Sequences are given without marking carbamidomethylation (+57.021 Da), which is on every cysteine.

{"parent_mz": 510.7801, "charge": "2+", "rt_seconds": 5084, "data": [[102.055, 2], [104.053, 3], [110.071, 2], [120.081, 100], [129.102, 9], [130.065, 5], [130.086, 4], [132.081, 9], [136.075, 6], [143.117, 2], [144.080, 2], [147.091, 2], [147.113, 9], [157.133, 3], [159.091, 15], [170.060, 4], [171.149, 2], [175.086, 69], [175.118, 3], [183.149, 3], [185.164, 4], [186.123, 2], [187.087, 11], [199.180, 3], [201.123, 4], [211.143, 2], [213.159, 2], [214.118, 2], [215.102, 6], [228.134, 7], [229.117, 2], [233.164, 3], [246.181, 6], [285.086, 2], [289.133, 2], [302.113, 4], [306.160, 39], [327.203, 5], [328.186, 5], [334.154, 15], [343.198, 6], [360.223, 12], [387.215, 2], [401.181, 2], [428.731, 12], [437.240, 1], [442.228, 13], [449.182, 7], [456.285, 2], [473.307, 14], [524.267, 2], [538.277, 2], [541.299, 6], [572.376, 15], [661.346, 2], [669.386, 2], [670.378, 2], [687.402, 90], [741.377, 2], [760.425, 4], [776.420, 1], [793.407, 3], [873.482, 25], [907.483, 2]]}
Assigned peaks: immonium F at 120.081, y6 at 687.402, a2 at 306.160, y7 at 873.482, y5 at 572.376, immonium W at 159.091, b2 at 334.154, y4 at 473.307, int(DVLN) at 442.228, y7-NH3++ at 428.731, y3 at 360.223, y1 at 147.113, y1-H2O at 129.102, int(LN) at 228.134, b3 at 449.182, y2 at 246.181, int(DV) at 215.102, y3-NH3 at 343.198, int(DVL) at 328.186, int(VLN) at 327.203, int(WD) at 302.113, int(VL-CO) at 185.164, y1-NH3 at 130.086, int(WDV) at 401.181, y4-NH3 at 456.285, y6-NH3 at 670.378, int(NV-CO) at 186.123, int(VL) at 213.159, int(NV) at 214.118, y6-H2O at 669.386, y7++ at 437.240
Ranking:
1) FWDVLNVK, 99%
PTMs: none | Mass error: +1.6 ppm | Intensity explained: 72% | Protein's organism: Bacteroides intestinalis | Measured neutral mass: 1019.546 Da | Order taken from the database: none

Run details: Digestion protease: trypsin. Instrument and fragmentation method: Orbitrap Exploris 480, HCD.